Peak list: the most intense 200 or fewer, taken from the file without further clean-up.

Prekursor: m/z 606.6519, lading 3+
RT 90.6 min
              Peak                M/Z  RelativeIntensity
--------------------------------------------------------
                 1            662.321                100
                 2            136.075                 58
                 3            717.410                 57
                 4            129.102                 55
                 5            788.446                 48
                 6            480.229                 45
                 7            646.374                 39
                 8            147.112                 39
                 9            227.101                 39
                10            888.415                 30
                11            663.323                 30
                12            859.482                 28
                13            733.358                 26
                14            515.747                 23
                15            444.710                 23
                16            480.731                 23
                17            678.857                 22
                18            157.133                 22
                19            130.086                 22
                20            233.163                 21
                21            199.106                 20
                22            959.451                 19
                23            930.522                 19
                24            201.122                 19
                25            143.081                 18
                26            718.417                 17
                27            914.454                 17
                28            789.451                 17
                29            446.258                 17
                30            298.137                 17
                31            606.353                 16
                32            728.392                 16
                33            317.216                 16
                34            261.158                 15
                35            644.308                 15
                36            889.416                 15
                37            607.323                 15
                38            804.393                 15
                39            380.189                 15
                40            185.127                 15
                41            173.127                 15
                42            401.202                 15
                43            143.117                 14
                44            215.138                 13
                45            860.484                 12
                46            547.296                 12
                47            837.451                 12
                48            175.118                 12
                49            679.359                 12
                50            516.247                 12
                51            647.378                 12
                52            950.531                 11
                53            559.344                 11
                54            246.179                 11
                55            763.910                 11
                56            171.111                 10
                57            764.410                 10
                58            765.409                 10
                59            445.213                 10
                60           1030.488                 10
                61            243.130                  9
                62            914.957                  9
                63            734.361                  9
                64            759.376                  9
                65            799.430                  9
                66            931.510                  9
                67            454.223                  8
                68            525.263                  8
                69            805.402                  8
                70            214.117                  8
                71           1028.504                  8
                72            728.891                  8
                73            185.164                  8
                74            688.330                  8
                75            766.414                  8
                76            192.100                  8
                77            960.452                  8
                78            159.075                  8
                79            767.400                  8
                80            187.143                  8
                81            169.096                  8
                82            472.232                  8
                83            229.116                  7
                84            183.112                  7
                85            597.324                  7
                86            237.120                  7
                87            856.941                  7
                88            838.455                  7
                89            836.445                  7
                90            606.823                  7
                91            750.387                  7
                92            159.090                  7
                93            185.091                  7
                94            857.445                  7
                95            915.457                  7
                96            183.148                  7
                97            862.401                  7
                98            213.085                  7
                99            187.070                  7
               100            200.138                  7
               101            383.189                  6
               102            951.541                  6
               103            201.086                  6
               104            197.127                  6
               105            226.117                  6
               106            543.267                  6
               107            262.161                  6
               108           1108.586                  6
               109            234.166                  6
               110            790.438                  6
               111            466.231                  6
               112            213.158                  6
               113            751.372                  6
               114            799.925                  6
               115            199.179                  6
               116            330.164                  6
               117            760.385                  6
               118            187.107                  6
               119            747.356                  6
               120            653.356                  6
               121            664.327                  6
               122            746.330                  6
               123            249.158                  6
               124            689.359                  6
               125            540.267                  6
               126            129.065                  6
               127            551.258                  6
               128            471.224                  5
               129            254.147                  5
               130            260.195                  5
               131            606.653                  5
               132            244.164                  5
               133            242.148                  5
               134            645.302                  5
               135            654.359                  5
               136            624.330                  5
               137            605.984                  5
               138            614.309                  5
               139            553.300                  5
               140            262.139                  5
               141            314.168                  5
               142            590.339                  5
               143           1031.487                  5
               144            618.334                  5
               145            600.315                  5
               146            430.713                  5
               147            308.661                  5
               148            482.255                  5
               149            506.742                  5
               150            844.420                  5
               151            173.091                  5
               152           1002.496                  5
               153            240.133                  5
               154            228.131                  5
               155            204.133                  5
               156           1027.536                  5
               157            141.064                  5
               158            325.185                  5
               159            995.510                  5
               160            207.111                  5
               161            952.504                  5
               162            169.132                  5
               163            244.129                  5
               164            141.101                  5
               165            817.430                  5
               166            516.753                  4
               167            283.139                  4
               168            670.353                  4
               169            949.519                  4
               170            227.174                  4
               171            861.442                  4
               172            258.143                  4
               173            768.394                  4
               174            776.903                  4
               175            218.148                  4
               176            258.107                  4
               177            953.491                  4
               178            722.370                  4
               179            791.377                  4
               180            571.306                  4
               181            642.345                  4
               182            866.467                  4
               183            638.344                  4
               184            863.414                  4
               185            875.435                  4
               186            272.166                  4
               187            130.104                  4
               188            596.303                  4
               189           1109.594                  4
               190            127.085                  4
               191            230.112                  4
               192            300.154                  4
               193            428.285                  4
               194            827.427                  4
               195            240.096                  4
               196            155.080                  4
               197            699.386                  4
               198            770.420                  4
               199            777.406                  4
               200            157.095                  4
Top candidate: GGRYLDPEAAAASIEAVK [99%]
Modified residues: none
Calculated mass: 1816.9319 Da
Precursor mass error: +1.1 ppm
Explained intensity: 56%
Order not fixed by the main ion series: G1-L5
Explained peaks: b_6 662.32 | immonium Y 136.08 | y_7 717.41 | y_1-H2O 129.10 | y_8 788.45 | b_9++ 480.23 | y_6 646.37 | y_1 147.11 | int. PE 227.10 | b_8 888.42 | b_6 iso1 663.32 | y_9 859.48 | b_10++ 515.75 | b_8++ 444.71 | b_9++ iso1 480.73 | y_1-NH3 130.09 | int. PE-CO 199.11 | b_9 959.45 | y_10 930.52 | int. SI 201.12 | int. AA 143.08 | y_7 iso1 718.42 | y_8 iso1 789.45 | y_4 446.26 | int. PEA 298.14 | y_3 317.22 | b_6-H2O 644.31 | b_8 iso1 889.42 | b_7++ 380.19 | int. SI-CO 173.13 | int. ASIE 401.20 | int. AV-CO 143.12 | int. IE-CO 215.14 | y_9 iso1 860.48 | b_5 547.30 | b_10++ iso1 516.25 | y_6 iso1 647.38 | y_5 559.34 | y_2 246.18 | int. AV 171.11 | b_8++ iso1 445.21 | b_10 1030.49 | int. IE 243.13 | b_7 759.38 | int. AAA 214.12 | b_9 iso1 960.45 | int. AS 159.08 | int. LD 229.12 | int. SI-H2O 183.11 | int. DP-CO 185.09 | int. DP 213.09 | int. EA 201.09 | int. SIE 330.16 | b_7 iso1 760.39 | b_6 iso2 664.33 | b_9-H2O++ 471.22 | int. IEA 314.17 | b_10 iso1 1031.49 | b_10-H2O++ 506.74 | int. EA-CO 173.09 | a_10 1002.50 | int. AS-H2O 141.06 | b_10++ iso2 516.75 | y_1-H2O iso1 130.10 | int. AAS 230.11 | int. EAV 300.15

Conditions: Sample details: organism: Homo sapiens; material: dental calculus (archaeological). The protease here was trypsin. Acquisition details: instrument Q Exactive Plus, fragmentation HCD.